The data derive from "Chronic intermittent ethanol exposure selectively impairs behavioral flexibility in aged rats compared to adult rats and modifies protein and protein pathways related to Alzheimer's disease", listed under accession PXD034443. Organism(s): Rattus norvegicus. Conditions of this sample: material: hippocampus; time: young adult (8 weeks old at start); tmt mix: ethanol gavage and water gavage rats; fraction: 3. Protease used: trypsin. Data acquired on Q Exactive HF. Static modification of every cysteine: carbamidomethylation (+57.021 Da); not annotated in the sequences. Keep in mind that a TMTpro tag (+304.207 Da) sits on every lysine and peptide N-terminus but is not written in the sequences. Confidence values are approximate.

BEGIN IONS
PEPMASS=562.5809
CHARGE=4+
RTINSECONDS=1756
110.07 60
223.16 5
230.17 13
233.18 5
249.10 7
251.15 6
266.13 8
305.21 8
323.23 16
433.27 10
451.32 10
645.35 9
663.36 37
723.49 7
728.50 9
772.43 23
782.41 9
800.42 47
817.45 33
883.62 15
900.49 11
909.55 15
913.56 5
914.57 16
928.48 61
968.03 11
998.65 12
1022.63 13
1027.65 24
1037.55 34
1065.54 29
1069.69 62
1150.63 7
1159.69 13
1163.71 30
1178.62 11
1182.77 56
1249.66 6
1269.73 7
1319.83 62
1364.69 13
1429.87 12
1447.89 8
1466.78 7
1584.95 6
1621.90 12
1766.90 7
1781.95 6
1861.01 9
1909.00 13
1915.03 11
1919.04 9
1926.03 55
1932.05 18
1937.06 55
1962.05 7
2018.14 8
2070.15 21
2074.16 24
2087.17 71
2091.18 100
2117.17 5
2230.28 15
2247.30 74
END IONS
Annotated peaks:
- immonium H, 110.07
- tag ion, 305.21
- b1, 433.27
- y1, 451.32
- b3-18, 645.35
- b3, 663.36
- a4, 772.43
- b4-18, 782.41
- b4, 800.42
- y2, 883.62
- a5, 900.49
- b5, 928.48
- y3, 998.65
- a6, 1037.55
- b6, 1065.54
- y4, 1069.69
- a7, 1150.63
- b7, 1178.62
- y5, 1182.77
- b8, 1249.66
- y6, 1319.83
- b9, 1364.69
- y7-18, 1429.87
- y7, 1447.89
- y8, 1584.95
- parent, 2247.30
First choice: QETHQHLADKK
Match probability: 99%
Could also be: n/a
Precursor mass error: -0.4 ppm
Intensity explained: 50%
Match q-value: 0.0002
From protein: Small ribosomal subunit protein uS5m (Mrps5, D3ZYT2)
Residues: 358-368
Species: Rattus norvegicus
Stretches of unproven order: E2-T3